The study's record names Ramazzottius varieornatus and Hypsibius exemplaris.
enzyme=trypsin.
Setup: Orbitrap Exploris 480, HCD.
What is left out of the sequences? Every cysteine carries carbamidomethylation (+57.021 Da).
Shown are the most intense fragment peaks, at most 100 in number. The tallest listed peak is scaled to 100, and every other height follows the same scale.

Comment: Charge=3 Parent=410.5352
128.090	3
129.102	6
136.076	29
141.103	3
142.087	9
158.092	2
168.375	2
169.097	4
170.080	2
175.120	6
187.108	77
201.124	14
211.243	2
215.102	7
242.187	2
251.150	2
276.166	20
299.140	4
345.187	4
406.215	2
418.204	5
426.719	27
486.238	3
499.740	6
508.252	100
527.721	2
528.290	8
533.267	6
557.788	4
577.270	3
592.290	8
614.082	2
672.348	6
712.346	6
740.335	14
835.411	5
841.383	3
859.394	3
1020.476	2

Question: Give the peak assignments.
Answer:
175.120	y1+
276.166	y2+
533.267	y4+
345.187	y5++
426.719	y6++
508.252	y7++
557.788	y8++
215.102	b2+
158.092	y1-NH3+
672.348	y5-NH3+
835.411	y6-NH3+
418.204	y6-NH3++
499.740	y7-NH3++
187.108	a2+
577.270	internal YRQE
136.076	imm Y

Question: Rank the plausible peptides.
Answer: {"DVYYRQETR": 0.99}